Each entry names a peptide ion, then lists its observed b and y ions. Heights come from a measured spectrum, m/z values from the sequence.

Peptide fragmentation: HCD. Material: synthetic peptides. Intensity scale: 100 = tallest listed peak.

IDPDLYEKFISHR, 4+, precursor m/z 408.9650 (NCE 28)
175.119(34) y1
229.118(56) b2
256.651(7) y4^2
312.178(12) y2
326.171(24) b3
330.185(15) y5^2
394.232(20) y6^2
399.210(87) y3
441.198(8) b4
458.754(14) y7^2
468.914(100) y11^3
507.256(9) y12^3
512.294(77) y4
540.285(43) y8^2
596.827(46) y9^2
654.341(88) y10^2
659.362(64) y5
702.867(3) y11^2
787.457(17) y6
916.500(10) y7
1079.563(3) y8

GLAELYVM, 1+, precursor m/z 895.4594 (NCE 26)
171.113(3) b2
242.150(12) b3
249.127(10) y2
371.193(46) b4
412.190(6) y3
484.277(63) b5
525.274(8) y4
647.340(100) b6
725.354(2) y6
746.408(76) b7

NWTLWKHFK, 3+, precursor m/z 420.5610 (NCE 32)
147.113(55) y1
216.124(11) y3^2
280.171(5) y4^2
294.181(61) y2
301.130(6) b2
373.211(21) y5^2
415.221(4) b6^2
429.753(29) y6^2
431.240(100) y3
480.277(72) y7^2
559.335(40) y4
573.316(8) y8^2
745.414(74) y5
858.498(14) y6
959.546(10) y7

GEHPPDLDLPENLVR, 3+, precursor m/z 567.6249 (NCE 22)
175.119(2) y1
187.071(1) b2
274.187(3) y2
324.130(1) b3
364.208(100) y6^2
373.677(2) b7^2
387.271(1) y3
420.751(11) y7^2
431.190(13) b8^2
487.733(21) b9^2
501.314(8) y4
536.259(5) b10^2
630.357(10) y5
657.802(1) b12^2
689.372(1) y12^2
714.344(2) b13^2
727.410(69) y6
746.347(4) b7
840.494(2) y7
861.374(35) b8
955.521(1) y8
974.458(33) b9

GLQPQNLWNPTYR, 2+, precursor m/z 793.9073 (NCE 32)
171.113(16) b2
175.119(7) y1
299.171(9) b3
338.182(4) y2
396.224(1) b4
439.230(2) y3
524.283(1) b5
536.283(43) y4
596.299(1) y9^2
638.326(1) b6
644.825(30) y10^2
650.326(30) y5
751.410(2) b7
836.405(46) y6
937.489(1) b8
949.489(18) y7
1051.532(1) b9
1063.532(32) y8
1191.591(10) y9
1288.643(100) y10
1416.702(1) y11

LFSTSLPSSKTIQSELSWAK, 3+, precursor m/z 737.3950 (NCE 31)
147.113(19) y1
218.150(12) y2
261.160(34) b2
348.192(8) b3
404.229(8) y3
491.261(12) y4
536.271(6) b5
604.345(11) y5
689.372(10) y12^2
732.888(8) y13^2
733.388(6) y6
781.415(100) y14^2
820.420(20) y7
837.957(15) y15^2
881.473(21) y16^2
920.472(10) b9
931.997(15) y17^2
948.479(19) y8
975.513(56) y18^2
1061.563(13) y9
1162.610(19) y10
1561.822(16) y14

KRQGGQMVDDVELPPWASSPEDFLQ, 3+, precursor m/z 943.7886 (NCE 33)
147.076(100) y1
260.160(34) y2
443.240(5) b8^2
500.753(8) b9^2
558.267(22) b10^2
607.801(10) b11^2
655.363(6) b6
672.322(15) b12^2
728.864(22) b13^2
777.391(8) b14^2
786.404(6) b7
885.472(11) b8
918.957(6) b16^2
954.475(16) b17^2
1000.499(13) b9
1041.507(9) b19^2
1115.526(20) b10
1285.603(8) b23^2
1343.637(10) b12
1373.637(10) y12
1456.721(13) b13

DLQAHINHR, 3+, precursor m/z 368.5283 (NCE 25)
156.593(1) y2^2
175.119(31) y1
213.614(1) y3^2
229.118(26) b2
270.156(5) y4^2
312.178(17) y2
338.686(98) y5^2
339.682(5) b6^2
357.177(10) b3
374.204(100) y6^2
426.221(71) y3
438.233(77) y7^2
494.775(17) y8^2
539.305(71) y4
565.273(1) b5
676.364(38) y5
678.357(2) b6
747.401(6) y6